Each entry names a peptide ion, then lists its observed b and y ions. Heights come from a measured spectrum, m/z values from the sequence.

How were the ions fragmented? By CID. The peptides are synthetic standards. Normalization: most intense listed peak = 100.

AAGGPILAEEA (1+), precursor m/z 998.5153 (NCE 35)
    467.261=13 b6
    532.261=4 y5
    580.345=34 b7
    651.382=33 b8
    742.398=13 y7
    780.425=54 b9
    799.420=7 y8
    856.441=29 y9
    909.468=100 b10
    927.478=4 y10

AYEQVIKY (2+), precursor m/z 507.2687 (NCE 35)
    182.081=15 y1
    235.108=45 b2
    310.176=3 y2
    364.150=18 b3
    390.219=4 y6++
    416.732=15 b7++
    471.750=10 y7++
    650.387=58 y5
    704.361=8 b6
    779.430=100 y6
    832.456=25 b7

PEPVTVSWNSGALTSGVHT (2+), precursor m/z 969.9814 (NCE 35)
    324.155=3 b3
    413.214=5 y4
    423.224=9 b4
    500.246=10 y5
    522.259=2 y11++
    524.271=6 b5
    601.294=16 y6
    615.299=1 y12++
    623.340=11 b6
    658.815=2 y13++
    708.349=2 y14++
    710.372=7 b7
    714.378=12 y7
    758.873=5 y15++
    785.415=5 y8
    808.407=6 y16++
    842.437=16 y9
    856.934=100 y17++
    896.451=14 b8
    910.452=48 b18++
    921.455=11 y18++
    929.469=32 y10
    1010.494=7 b9
    1043.512=32 y11
    1097.526=5 b10
    1154.548=3 b11
    1225.585=6 b12
    1229.591=23 y12
    1316.623=87 y13
    1338.669=9 b13
    1415.691=20 y14
    1439.717=5 b14
    1516.739=22 y15
    1526.749=2 b15
    1615.807=1 y16
    1682.838=6 b17
    1712.860=10 y17

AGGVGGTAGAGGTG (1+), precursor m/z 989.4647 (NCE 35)
    419.188=20 y6
    490.226=44 y7
    500.246=8 b7
    571.283=24 b8
    591.273=52 y8
    628.305=24 b9
    648.295=44 y9
    699.342=92 b10
    705.316=100 y10
    756.363=52 b11
    804.385=36 y11
    813.385=36 b12
    861.406=88 y12
    914.433=80 b13
    918.428=84 y13

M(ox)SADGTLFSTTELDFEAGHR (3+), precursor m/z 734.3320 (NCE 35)
    235.075=6 b2
    306.112=4 b3
    358.677=5 y6++
    369.199=3 y3
    421.139=5 b4
    440.236=7 y4
    472.733=3 y8++
    478.160=1 b5
    537.254=4 y9++
    569.279=6 y5
    579.208=1 b6
    587.778=5 y10++
    638.302=5 y11++
    681.818=21 y12++
    692.292=14 b7
    716.347=50 y6
    755.352=37 y13++
    811.894=28 y14++
    831.374=6 y7
    862.418=14 y15++
    890.929=53 y16++
    926.392=2 b9
    944.458=7 y8
    948.442=100 y17++
    983.961=70 y18++
    1013.939=2 b19++
    1027.440=21 b10
    1073.501=1 y9
    1362.628=1 y12

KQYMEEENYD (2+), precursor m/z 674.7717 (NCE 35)
    257.161=1 b2
    297.108=10 y2
    411.151=4 y3
    420.224=6 b3
    526.721=6 b8++
    540.194=5 y4
    551.265=17 b4
    608.253=100 b9++
    680.307=5 b5
    798.279=8 y6
    809.350=15 b6
    929.319=6 y7
    938.392=16 b7
    1052.435=29 b8
    1092.383=5 y8
    1215.499=2 b9

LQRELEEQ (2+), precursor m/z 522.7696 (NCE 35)
    147.076=2 y1
    242.150=14 b2
    276.119=20 y2
    385.214=4 b6++
    398.251=18 b3
    405.162=15 y3
    449.735=17 b7++
    466.228=5 y7++
    527.294=3 b4
    640.378=60 b5
    647.288=8 y5
    769.420=92 b6
    803.389=35 y6
    898.463=100 b7
    931.448=2 y7

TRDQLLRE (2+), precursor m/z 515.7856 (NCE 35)
    148.060=6 y1
    258.156=16 b2
    265.668=2 y4++
    304.162=12 y2
    329.698=8 y5++
    364.208=6 b6++
    373.183=56 b3
    387.211=8 y6++
    417.246=16 y3
    442.259=100 b7++
    465.262=16 y7++
    501.242=40 b4
    530.330=12 y4
    614.326=28 b5
    658.388=82 y5
    727.410=40 b6
    773.415=58 y6
    883.511=14 b7

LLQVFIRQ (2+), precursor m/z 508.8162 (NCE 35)
    147.076=10 y1
    227.175=25 b2
    282.169=15 y4++
    303.178=40 y2
    355.234=35 b3
    395.732=100 y6++
    416.262=30 y3
    435.782=45 b7++
    452.274=10 y7++
    454.302=30 b4
    563.330=55 y4
    601.371=20 b5
    662.398=50 y5
    714.455=20 b6
    790.457=45 y6
    870.556=80 b7

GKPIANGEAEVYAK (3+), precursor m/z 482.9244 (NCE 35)
    147.113=3 y1
    186.124=41 b2
    218.150=16 y2
    240.644=2 y4++
    283.176=2 b3
    291.174=2 b6++
    305.166=9 y5++
    319.685=3 b7++
    340.684=40 y6++
    381.213=29 y3
    384.206=48 b8++
    396.261=19 b4
    405.206=3 y7++
    419.725=14 b9++
    433.716=19 y8++
    467.298=19 b5
    484.246=2 b10++
    490.738=3 y9++
    526.256=10 y10++
    533.780=5 b11++
    581.341=9 b6
    582.798=16 y11++
    609.324=53 y5
    615.312=7 b12++
    631.325=52 y12++
    638.362=5 b7
    650.830=5 b13++
    680.361=100 y6
    767.405=12 b8
    809.404=7 y7
    838.442=3 b9
    866.425=7 y8

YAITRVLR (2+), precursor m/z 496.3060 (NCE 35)
    175.119=65 y1
    235.108=55 b2
    272.190=3 y4++
    288.203=13 y2
    303.174=8 b5++
    322.714=14 y5++
    348.192=8 b3
    352.708=2 b6++
    379.256=21 y6++
    387.271=34 y3
    409.250=2 b7++
    414.774=25 y7++
    449.239=3 b4
    543.373=4 y4
    605.341=23 b5
    644.420=13 y5
    704.409=27 b6
    757.504=9 y6
    817.493=100 b7
    828.541=2 y7

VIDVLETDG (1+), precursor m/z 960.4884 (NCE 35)
    328.187=5 b3
    421.157=1 y4
    427.255=11 b4
    534.241=9 y5
    540.339=21 b5
    633.309=4 y6
    669.382=45 b6
    748.336=5 y7
    770.429=40 b7
    885.456=100 b8

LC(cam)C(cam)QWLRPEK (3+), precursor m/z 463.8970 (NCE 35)
    274.122=8 b2
    321.700=1 y5++
    373.208=2 y3
    414.740=2 y6++
    434.153=2 b3
    478.769=3 y7++
    509.241=2 b7++
    529.309=2 y4
    558.785=100 y8++
    622.289=6 b9++
    638.800=61 y9++
    642.393=2 y5
    828.473=2 y6

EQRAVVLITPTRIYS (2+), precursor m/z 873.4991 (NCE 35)
    414.210=2 b3
    538.298=1 y4
    584.315=1 b5
    639.346=1 y5
    666.898=1 y12++
    682.904=5 b12++
    683.383=6 b6
    736.399=6 y6
    739.446=5 b13++
    744.948=5 y13++
    796.468=3 b7
    808.978=100 y14++
    820.978=15 b14++
    837.446=10 y7
    909.552=6 b8
    950.531=5 y8
    1010.599=7 b9
    1063.615=7 y9
    1162.683=7 y10
    1261.751=3 y11
    1332.789=7 y12